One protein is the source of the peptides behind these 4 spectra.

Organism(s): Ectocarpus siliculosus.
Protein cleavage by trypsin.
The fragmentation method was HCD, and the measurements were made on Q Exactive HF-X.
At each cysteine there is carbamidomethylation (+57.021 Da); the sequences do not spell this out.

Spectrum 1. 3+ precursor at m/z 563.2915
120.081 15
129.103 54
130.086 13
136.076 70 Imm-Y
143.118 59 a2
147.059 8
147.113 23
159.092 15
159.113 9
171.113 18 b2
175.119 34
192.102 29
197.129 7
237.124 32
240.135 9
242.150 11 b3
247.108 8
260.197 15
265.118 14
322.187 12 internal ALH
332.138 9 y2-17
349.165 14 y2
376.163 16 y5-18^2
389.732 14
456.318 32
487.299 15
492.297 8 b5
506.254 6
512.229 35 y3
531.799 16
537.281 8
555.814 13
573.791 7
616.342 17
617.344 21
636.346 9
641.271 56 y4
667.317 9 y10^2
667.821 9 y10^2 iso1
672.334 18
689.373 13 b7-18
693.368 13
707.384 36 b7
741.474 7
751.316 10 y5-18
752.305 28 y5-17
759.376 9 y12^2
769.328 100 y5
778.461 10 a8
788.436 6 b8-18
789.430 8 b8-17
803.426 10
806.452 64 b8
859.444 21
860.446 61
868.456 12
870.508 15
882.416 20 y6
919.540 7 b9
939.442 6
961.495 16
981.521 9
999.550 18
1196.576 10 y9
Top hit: GIALHSQVIQEYCR[Methyl]
How sure: 0.99
Runners-up: n/a

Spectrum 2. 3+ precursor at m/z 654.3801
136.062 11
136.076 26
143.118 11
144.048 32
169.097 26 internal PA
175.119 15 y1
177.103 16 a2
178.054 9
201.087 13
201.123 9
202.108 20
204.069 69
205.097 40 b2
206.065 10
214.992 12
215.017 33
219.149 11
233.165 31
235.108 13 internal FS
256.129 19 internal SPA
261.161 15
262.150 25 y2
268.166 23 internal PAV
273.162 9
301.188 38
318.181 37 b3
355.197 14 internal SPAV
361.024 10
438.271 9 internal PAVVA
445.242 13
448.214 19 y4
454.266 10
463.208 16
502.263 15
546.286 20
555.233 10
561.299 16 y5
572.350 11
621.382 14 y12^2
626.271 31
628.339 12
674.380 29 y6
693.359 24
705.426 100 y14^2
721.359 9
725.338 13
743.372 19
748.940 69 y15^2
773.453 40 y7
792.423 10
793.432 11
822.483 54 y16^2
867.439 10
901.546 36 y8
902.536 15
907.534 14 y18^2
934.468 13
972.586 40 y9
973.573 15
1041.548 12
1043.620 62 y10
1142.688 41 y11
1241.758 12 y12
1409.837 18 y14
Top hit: FGIFSPAVVAAKVILGESR
How sure: 0.99
Runners-up: n/a
Probably co-isolated: FLSQPFFVAEVFTGSPGK, charge 3, m/z 653.34; its peaks: 261.161: b2, 301.188: y3, 445.242: y5, 546.286: y6, 693.359: y7, 792.423: y8, 867.439: b7

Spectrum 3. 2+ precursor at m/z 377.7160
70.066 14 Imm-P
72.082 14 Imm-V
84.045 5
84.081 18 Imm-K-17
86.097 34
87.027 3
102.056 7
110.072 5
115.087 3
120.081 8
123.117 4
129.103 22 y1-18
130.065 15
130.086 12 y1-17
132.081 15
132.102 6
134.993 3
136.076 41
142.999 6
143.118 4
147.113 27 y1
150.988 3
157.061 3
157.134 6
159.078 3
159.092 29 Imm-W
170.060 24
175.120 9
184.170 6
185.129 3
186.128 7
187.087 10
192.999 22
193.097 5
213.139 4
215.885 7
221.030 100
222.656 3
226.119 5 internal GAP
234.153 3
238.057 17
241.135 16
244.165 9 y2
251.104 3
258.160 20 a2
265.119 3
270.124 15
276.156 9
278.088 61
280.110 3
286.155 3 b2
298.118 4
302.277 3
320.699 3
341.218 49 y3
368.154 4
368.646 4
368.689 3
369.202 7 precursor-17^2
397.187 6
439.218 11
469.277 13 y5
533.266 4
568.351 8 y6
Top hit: WVGAPPK
How sure: 0.99
Runners-up: n/a

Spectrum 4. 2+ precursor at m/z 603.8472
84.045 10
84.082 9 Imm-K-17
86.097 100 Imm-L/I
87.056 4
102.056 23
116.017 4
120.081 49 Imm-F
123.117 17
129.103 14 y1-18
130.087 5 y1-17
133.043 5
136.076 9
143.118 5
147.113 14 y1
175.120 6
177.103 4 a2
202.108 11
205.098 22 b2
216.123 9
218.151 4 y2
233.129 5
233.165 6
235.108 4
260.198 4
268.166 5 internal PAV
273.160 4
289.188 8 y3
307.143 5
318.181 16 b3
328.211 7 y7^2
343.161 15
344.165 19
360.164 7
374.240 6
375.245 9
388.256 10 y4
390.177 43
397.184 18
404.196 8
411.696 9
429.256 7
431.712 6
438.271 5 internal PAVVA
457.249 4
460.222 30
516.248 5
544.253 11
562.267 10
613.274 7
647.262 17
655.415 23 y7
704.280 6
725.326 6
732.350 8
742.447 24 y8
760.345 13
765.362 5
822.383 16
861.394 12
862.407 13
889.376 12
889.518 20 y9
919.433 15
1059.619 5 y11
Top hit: FGIFSPAVVAAK
How sure: 0.99
Runners-up: n/a

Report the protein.
Proton gradient regulation (PGR5, D7G229).

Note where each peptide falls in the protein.
FGIFSPAVVAAK (78-89), FGIFSPAVVAAKVILGESR (78-96), GIALHSQVIQEYCR (104-117), WVGAPPK (118-124).

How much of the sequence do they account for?
The coverage comes to 40 of 144 residues, or 28%.